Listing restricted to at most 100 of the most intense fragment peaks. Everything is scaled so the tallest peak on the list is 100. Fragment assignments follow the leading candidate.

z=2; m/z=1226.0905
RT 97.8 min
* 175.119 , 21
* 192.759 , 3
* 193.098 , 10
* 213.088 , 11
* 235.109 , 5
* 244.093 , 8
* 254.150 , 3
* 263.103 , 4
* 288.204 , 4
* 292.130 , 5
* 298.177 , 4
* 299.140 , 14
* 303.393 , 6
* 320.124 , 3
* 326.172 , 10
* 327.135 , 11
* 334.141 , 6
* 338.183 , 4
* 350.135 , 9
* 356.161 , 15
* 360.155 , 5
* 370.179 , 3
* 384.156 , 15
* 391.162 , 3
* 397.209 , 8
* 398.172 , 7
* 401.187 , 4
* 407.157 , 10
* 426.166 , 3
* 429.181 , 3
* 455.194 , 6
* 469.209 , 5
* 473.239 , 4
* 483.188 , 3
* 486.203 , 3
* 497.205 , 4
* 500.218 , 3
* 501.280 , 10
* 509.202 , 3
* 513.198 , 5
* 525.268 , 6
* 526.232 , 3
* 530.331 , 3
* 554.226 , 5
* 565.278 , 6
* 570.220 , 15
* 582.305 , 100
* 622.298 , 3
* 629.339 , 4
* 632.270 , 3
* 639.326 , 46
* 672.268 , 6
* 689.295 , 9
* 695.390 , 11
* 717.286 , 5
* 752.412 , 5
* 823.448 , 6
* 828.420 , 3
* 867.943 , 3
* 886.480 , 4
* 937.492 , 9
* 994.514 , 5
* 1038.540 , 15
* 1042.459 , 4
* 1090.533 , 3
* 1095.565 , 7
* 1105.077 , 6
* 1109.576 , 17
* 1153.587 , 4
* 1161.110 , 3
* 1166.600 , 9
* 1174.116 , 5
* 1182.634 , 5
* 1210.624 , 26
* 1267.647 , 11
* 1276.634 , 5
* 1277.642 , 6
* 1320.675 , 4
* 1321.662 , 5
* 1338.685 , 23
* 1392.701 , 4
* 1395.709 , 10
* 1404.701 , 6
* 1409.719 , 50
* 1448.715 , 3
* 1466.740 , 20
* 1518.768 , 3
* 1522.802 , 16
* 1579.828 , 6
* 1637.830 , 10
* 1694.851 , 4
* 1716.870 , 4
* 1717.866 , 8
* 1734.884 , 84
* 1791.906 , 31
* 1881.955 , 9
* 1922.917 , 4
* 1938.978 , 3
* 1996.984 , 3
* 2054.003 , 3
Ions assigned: {"175.12": "y1+", "193.10": "a1+", "213.09": "int. PD", "235.11": "int. YA", "263.10": "int. DF", "326.17": "int. PDI", "334.14": "int. ADF", "338.18": "y2+", "350.14": "int. YAD", "356.16": "a2+", "360.16": "int. DFP", "384.16": "b2+", "397.21": "int. PDIA", "455.19": "b3+", "473.24": "int. FPDI", "497.21": "int. YADF", "525.27": "int. PDIAQ", "565.28": "y4-NH3+", "570.22": "b4+", "582.31": "y4+", "689.30": "a5+", "695.39": "y5+", "717.29": "b5+", "823.45": "y6+", "867.94": "y15++", "937.49": "y7+", "1038.54": "y8+", "1042.46": "b8+", "1109.58": "y9+", "1210.62": "y10+", "1320.68": "y11-H2O+", "1321.66": "y11-NH3+", "1338.69": "y11+", "1392.70": "y12-NH3+", "1409.72": "y12+", "1522.80": "y13+", "1637.83": "y14+", "1716.87": "y15-H2O+", "1717.87": "y15-NH3+", "1734.88": "y15+", "1881.96": "y16+", "1996.98": "y17+"}
Candidates:
- (cam)-YYADFPDIAQTATNQIPFYR | favoured
- YYAD(cam)FPDIAQTATNQIPFYR | outside chance
Neutral mass: 2450.166 Da

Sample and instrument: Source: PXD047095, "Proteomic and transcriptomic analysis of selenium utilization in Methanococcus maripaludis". Sampled organism(s): Methanococcus maripaludis. Protease for the digest: trypsin. Spectra from Q Exactive, fragmentation method HCD.